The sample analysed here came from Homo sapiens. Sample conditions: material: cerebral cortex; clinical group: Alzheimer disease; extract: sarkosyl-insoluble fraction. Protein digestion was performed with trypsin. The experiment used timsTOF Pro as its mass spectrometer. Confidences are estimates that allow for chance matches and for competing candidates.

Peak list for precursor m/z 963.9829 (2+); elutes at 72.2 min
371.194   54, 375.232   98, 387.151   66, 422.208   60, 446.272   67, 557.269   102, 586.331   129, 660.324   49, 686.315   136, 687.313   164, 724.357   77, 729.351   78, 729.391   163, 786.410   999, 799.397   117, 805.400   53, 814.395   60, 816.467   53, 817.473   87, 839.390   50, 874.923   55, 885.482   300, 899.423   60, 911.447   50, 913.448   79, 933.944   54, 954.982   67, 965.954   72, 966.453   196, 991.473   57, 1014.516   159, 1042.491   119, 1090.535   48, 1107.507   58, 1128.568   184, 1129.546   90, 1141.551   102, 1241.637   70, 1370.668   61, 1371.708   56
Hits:
1. LWQEELNEVGPDAASLR - high
Modifications: none | Molecular formula: C84H131N23O29 | Explained intensity: 65% | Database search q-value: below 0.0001 | Source protein: ATP-binding cassette sub-family C member 5 (ABCC5, O15440) | Residues: 152-168
Fragment ions: 375.232 (y3); 387.151 (internal QEE); 446.272 (y4); 557.269 (b4); 686.315 (b5); 729.391 (y7); 786.410 (y8); 799.397 (b6); 805.400 (y15-H2O^2); 814.395 (y15^2); 885.482 (y9); 913.448 (b7); 954.982 (p-H2O^2); 1014.516 (y10); 1042.491 (b8); 1128.568 (y11); 1141.551 (b9); 1241.637 (y12); 1370.668 (y13)